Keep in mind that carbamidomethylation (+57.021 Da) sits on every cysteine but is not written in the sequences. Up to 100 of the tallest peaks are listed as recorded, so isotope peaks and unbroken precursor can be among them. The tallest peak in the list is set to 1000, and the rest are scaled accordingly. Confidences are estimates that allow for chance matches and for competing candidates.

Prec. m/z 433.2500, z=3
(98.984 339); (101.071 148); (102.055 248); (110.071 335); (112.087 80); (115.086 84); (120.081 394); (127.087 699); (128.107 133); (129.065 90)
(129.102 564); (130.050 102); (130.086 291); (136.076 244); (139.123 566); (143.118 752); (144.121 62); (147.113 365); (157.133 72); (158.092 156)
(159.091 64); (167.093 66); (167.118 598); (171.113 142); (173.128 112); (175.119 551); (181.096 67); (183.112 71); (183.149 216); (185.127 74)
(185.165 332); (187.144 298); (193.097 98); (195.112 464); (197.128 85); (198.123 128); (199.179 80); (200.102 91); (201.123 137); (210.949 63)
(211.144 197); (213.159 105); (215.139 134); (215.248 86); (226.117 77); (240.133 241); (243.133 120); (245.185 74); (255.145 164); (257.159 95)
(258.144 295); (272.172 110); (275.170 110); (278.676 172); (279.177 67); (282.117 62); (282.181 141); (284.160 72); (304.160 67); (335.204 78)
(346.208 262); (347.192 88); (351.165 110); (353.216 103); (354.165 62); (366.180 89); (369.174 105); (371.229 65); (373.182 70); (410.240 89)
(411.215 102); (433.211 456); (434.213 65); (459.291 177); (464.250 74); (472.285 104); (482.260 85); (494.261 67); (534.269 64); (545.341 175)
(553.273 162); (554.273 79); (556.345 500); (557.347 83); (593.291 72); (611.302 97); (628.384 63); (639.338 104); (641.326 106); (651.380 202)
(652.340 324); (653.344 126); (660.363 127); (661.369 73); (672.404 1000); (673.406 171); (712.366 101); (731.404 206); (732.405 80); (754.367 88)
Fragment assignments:
y1: 147.113
y2: 275.170
y3: 346.208
y4: 459.291
y5: 556.345
y5++: 278.676
b2: 258.144
b3: 371.229
y1-H2O: 129.102
y1-NH3: 130.086
y2-H2O: 257.159
b2-H2O: 240.133
b3-H2O: 353.216
b4-H2O: 482.260
b5-H2O: 611.302
a1: 102.055
Q immonium: 101.071
y5++ isotope: 279.177
y5 isotope: 557.347
What it could be:
#1 EKLEELPLAQK, 99%
Modifications: none
Elemental formula: C58H100N14O19
Backbone bonds with an ion: 7 of 10
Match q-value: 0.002
Organism: Homo sapiens

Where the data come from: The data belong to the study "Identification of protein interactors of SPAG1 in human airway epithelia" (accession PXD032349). This one is from Homo sapiens. enzyme=trypsin. Spectra were recorded on Q Exactive HF using HCD fragmentation.